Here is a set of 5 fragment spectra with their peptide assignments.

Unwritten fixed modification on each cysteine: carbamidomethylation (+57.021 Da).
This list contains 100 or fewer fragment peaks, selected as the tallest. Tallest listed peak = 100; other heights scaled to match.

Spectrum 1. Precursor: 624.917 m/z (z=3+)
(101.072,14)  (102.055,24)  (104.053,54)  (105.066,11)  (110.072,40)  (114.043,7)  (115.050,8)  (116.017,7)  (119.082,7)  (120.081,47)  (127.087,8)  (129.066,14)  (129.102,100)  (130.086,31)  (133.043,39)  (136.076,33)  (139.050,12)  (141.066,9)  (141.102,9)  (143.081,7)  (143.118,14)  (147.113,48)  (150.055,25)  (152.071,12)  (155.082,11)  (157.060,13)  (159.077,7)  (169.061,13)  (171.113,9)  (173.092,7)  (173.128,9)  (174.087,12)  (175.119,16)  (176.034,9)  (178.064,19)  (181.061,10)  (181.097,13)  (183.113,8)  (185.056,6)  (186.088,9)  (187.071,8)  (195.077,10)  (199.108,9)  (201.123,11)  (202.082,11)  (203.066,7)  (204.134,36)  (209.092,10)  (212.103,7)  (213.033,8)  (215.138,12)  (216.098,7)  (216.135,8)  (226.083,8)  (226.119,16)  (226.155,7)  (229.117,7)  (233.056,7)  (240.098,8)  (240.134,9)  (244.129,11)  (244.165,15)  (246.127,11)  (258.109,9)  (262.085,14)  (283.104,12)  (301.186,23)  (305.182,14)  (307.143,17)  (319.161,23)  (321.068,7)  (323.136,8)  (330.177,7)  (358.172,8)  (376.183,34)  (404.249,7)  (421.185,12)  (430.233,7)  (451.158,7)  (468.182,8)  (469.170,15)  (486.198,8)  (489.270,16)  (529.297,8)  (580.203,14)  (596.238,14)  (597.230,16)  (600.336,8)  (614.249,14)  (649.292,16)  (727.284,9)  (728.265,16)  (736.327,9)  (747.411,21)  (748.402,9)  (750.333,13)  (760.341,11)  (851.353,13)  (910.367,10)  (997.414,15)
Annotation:
129.10  y1-H2O
104.05  immonium M
147.11  y1
133.04  immonium C(cam)
204.13  y2
376.18  y4
130.09  y1-NH3
102.06  immonium E
319.16  y3
649.29  y6
489.27  y5
597.23  b6-NH3
728.27  b7-NH3
997.41  y9
469.17  b5-NH3
614.25  b6
101.07  a1
596.24  b6-H2O
169.06  b2-NH3
750.33  y7
910.37  y8
727.28  b7-H2O
186.09  b2
468.18  b5-H2O
486.20  b5
358.17  y4-H2O
Suggested sequence: QGENGQMMSCTCLGN[+0.9840]GK [almost certain, 99%]
Modified residues: deamidation on N15
Molecular formula: C70H117N23O29S4
Theoretical neutral mass: 1871.7270 Da
Bonds covered: 12 of 16
Source protein: Fibronectin (FN1, P02751)

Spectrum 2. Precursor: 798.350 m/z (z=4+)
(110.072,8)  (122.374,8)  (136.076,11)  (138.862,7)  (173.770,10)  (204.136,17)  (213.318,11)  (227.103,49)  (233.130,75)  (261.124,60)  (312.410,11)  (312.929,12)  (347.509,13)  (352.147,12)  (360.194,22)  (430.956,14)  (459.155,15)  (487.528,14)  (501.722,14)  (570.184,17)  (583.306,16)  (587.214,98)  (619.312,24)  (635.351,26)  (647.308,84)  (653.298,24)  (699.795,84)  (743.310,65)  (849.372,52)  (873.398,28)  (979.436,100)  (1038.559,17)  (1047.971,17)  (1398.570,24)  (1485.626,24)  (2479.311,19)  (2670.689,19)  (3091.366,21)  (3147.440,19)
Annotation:
979.44  y17^2
587.21  int(PEMND)
699.80  y12^2
647.31  b6
233.13  a2
743.31  y13^2
261.12  b2
849.37  y15^2
227.10  int(PE)
873.40  b8
619.31  a6
1485.63  y13
1398.57  y12
653.30  y17^3
360.19  int(PYV)
204.14  y2
583.31  b6-CH4SO
136.08  immonium Y
110.07  immonium H
Suggested sequence: M[+15.9949]LESGLPEMNDPYVLSPEDDDDHQKDGK [highly likely, 90%]
Modified residues: oxidation on M1
Molecular formula: C133H204N34O53S2
Theoretical neutral mass: 3189.3754 Da
Bonds covered: 8 of 27
Source protein: Zinc finger protein 384 (ZNF384, Q8TF68)

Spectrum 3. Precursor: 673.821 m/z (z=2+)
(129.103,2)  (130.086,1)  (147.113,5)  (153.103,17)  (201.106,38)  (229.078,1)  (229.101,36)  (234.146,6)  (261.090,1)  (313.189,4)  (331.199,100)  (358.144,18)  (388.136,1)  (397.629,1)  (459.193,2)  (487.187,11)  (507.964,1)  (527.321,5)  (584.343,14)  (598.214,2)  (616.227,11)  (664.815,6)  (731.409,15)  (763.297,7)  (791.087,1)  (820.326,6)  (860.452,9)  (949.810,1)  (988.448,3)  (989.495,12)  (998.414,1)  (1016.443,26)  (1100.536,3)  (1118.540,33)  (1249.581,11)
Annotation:
331.20  y3
201.11  a2
229.10  b2
1118.54  y10
1016.44  b9
358.14  b3
731.41  y7
584.34  y6
989.50  y9
1249.58  y11
616.23  b5
487.19  b4
860.45  y8
763.30  b6
664.82  parent-H2O^2
820.33  b7
234.15  y2
147.11  y1
527.32  y5
313.19  y3-H2O
988.45  a9
1100.54  y10-H2O
129.10  y1-H2O
459.19  a4
598.21  b5-H2O
261.09  int(ME)
388.14  int(EEE)
130.09  y1-NH3
Suggested sequence: PMEEEFGPVPSK [almost certain, 99%]
Modified residues: none
Molecular formula: C60H91N13O20S
Theoretical neutral mass: 1345.6224 Da
Bonds covered: 10 of 11
Source protein: Grainyhead-like protein 2 homolog (GRHL2, Q6ISB3)

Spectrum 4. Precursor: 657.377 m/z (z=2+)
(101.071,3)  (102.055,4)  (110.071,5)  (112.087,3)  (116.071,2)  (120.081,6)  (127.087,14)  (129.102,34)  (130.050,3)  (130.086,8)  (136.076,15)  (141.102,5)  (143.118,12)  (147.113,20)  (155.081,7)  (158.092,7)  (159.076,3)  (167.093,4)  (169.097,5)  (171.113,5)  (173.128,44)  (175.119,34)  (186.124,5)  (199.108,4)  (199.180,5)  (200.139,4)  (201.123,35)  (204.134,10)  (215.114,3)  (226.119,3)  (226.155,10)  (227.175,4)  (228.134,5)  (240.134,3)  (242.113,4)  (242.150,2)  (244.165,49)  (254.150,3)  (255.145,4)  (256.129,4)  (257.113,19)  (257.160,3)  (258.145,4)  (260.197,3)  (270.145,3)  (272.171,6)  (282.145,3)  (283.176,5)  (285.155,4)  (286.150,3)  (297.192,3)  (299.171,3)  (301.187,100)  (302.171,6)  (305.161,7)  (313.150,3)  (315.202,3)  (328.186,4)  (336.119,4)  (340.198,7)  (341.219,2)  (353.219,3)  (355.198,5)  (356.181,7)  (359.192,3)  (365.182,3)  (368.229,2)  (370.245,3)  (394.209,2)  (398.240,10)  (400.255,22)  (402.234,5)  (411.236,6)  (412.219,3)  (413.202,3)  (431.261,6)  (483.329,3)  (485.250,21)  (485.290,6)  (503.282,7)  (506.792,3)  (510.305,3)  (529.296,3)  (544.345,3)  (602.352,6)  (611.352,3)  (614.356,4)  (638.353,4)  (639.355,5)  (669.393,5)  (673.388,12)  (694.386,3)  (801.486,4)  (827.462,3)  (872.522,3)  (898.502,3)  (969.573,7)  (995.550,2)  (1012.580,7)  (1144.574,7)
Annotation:
301.19  y3
129.10  y1-H2O
400.26  int(KAVT)
147.11  y1
673.39  y7
204.13  y2
398.24  int(TPAK)
130.09  y1-NH3
969.57  y10
503.28  y5
302.17  int(VTT)
485.29  y10^2
602.35  y6
283.18  y3-H2O
402.23  y4
186.12  y2-H2O
256.13  int(TPG)
801.49  y8
872.52  y9
370.25  int(AKAV)
297.19  int(PAK)
694.39  b7-H2O
226.12  b2-H2O
270.15  int(TPA)
995.55  b10-H2O
368.23  int(PAKA)
Suggested sequence: [+43.0058]-TVTPAKAVTTPGK [almost certain, 99%]
Modified residues: carbamylation on the N-terminus
Molecular formula: C57H100N16O19
Theoretical neutral mass: 1312.7351 Da
Bonds covered: 10 of 12
Source protein: Nucleolin (NCL, P19338)

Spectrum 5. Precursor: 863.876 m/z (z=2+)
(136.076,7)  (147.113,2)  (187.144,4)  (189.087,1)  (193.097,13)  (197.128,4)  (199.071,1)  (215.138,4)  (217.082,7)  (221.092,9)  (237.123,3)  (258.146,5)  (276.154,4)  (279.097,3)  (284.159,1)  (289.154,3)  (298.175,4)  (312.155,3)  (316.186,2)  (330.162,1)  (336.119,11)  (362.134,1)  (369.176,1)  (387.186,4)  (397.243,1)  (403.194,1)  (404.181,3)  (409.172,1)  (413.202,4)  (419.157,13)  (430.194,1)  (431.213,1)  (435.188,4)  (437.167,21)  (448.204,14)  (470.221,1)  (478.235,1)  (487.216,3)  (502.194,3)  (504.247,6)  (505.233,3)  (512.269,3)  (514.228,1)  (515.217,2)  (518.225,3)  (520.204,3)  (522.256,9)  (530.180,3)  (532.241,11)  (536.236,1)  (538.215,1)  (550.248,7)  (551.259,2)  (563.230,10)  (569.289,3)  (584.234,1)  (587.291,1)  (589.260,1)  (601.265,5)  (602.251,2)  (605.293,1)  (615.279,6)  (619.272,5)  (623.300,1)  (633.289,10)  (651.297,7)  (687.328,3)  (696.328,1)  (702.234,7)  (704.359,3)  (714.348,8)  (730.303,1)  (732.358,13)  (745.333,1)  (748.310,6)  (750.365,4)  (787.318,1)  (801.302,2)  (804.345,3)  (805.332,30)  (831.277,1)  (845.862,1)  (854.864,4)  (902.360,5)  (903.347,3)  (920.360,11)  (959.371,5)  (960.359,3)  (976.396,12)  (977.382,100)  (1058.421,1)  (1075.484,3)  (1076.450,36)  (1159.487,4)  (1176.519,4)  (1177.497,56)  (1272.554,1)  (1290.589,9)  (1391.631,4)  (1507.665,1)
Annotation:
977.38  y10
1177.50  y12
1076.45  y11
805.33  y8
437.17  b4
448.20  y4
732.36  b7-H2O
193.10  a2
419.16  b4-H2O
336.12  b3
920.36  y9
532.24  b5-H2O
633.29  b6-H2O
563.23  y5
1290.59  y13
221.09  b2
522.26  a5
217.08  int(DT)
550.25  b5
651.30  b6
136.08  immonium Y
748.31  y7
258.15  y2-H2O
959.37  y10-H2O
215.14  int(TL)
854.86  parent-H2O^2
1159.49  y12-H2O
750.37  b7
187.14  int(TL-CO)
276.15  y2
197.13  int(TL-H2O)
1391.63  y14
298.18  int(TLT-H2O)
279.10  int(YD)
960.36  y10-NH3
147.11  y1
316.19  int(TLT)
189.09  int(DT-CO)
623.30  a6
730.30  y7-H2O
787.32  y8-H2O
430.19  y4-H2O
431.21  int(DTLT)
409.17  a4
199.07  int(DT-H2O)
Suggested sequence: GYDTLTVGDGGQDGDQ[+0.9840]K [almost certain, 99%]
Modified residues: deamidation on Q16
Molecular formula: C70H107N19O32
Theoretical neutral mass: 1725.7330 Da
Bonds covered: 13 of 16
Source protein: CUB and sushi domain-containing protein 2 (CSMD2, Q7Z408)

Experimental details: Source organism: Homo sapiens. Cleaved with trypsin. Fragmentation | HCD.